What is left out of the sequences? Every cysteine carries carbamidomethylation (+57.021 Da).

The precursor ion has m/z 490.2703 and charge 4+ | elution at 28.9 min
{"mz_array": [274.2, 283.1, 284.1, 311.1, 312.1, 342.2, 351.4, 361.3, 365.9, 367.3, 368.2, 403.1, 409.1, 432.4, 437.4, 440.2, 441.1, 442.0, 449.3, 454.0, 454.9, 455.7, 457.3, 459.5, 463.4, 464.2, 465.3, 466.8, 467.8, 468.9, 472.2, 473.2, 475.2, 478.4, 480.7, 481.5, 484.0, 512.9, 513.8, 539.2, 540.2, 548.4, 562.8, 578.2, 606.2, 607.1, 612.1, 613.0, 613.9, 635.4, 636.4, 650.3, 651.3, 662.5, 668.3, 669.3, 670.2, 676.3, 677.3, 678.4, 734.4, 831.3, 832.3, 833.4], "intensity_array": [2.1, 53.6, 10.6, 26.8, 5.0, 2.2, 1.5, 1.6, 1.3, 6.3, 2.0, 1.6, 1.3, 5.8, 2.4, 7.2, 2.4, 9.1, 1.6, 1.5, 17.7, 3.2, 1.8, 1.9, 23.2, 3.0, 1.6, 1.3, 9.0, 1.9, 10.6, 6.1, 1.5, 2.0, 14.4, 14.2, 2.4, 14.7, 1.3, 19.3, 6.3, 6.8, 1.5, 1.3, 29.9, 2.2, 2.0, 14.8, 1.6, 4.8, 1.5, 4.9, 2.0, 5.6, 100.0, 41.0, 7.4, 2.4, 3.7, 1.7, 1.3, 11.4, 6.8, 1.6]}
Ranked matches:
#1 AAPKPAVVEAPEEEAPKPK, 0.99
Formula: C88H144N22O28; Monoisotopic mass: 1957.0520 Da; Mass error: +0.0 ppm; Share of listed intensity explained: 18%; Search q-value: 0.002; Order taken from the database: P3-V7, P11-K19
Matched peaks:
| m/z | ion |
|---|---|
| 432.4 | b9^2+ |
| 442.0 | y12^3+ |
| 467.8 | b10^2+ |
| 512.9 | y9^2+ |
| 548.4 | y10^2+ |
| 606.2 | y17^3+ |
| 613.0 | y11^2+ |
| 635.4 | b7 |
| 636.4 | b7 iso1 |
| 662.5 | y12^2+ |

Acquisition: The proteins had been digested by trypsin. Fragmentation type: CID. Fragment tolerance: 0.5 m/z.